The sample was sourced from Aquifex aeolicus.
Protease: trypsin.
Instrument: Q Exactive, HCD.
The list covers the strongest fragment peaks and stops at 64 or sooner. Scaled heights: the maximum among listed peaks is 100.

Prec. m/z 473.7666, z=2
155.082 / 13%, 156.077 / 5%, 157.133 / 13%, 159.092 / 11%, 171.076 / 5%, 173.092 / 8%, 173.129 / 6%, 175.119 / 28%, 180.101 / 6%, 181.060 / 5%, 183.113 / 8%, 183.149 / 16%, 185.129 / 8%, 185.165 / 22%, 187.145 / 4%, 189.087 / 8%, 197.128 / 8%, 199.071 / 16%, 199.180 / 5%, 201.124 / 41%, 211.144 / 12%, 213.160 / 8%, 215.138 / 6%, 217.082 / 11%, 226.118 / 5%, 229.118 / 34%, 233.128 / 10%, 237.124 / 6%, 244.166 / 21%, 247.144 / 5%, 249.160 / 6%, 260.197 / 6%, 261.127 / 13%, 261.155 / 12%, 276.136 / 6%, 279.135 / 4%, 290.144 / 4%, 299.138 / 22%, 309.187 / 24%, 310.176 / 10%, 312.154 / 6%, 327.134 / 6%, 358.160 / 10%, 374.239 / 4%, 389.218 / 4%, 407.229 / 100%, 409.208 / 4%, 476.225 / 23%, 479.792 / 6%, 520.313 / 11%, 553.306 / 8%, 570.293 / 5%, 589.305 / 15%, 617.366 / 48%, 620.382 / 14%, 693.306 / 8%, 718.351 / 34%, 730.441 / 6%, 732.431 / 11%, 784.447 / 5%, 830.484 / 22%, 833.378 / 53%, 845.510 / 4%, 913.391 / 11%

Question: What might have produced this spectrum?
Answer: ESLPLPYK
P(correct): 0.99
Lower-ranked matches: none in contention

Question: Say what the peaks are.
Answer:
m/z 189.087: a2
m/z 199.071: b2-H2O
m/z 217.082: b2
m/z 309.187: y5++
m/z 310.176: y2
m/z 312.154: b3-H2O
m/z 389.218: y3-H2O
m/z 407.229: y3
m/z 409.208: b4-H2O
m/z 520.313: y4
m/z 617.366: y5